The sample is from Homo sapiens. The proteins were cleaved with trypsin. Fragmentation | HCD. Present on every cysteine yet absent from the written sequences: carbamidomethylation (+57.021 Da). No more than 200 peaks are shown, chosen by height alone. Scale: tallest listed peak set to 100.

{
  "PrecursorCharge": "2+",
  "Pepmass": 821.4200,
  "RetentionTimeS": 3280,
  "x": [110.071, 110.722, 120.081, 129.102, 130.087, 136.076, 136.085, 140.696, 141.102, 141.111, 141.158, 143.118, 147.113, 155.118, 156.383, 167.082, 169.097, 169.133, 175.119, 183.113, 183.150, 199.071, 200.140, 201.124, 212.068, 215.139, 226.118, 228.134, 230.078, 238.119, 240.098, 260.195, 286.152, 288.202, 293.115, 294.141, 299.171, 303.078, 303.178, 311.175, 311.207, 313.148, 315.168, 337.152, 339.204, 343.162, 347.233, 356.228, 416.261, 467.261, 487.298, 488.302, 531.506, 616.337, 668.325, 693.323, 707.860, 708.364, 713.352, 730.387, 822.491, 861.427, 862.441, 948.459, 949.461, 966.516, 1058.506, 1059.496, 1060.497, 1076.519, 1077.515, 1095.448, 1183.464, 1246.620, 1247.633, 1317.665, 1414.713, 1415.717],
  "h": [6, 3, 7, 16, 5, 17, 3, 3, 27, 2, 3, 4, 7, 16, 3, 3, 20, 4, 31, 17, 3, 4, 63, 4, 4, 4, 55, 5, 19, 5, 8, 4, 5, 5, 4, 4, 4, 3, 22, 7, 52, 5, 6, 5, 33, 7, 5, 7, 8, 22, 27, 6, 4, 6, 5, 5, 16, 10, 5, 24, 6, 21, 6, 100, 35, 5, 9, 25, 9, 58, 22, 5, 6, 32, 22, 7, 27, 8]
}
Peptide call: NIPAGLQSMNQ(+0.98)ALQR (prob. 95%)
Modified residues: deamidation on Q11 | Formula: C68H116N22O23S | Share of listed intensity explained: 70% | Bonds covered: 12 of 14
Assignments: 141.102 int(PA-CO), 169.097 int(PA), 175.119 y_1+, 200.140 a_2+, 226.118 int(PAG), 228.134 b_2+, 286.152 y_2-NH3+, 299.171 int(GLQ), 303.178 y_2+, 339.204 int(IPAG), 416.261 y_3+, 467.261 int(PAGLQ), 487.298 y_4+, 488.302 y_4+ iso1, 616.337 y_5+, 707.860 y_13++, 708.364 y_13++ iso1, 713.352 y_6-NH3+, 730.387 y_6+, 861.427 y_7+, 948.459 y_8+, 949.461 y_8+ iso1, 1058.506 y_9-H2O+, 1059.496 y_9-NH3+, 1060.497 y_9-NH3+ iso1, 1076.519 y_9+, 1077.515 y_9+ iso1, 1246.620 y_11+, 1247.633 y_11+ iso1, 1317.665 y_12+, 1414.713 y_13+, 1415.717 y_13+ iso1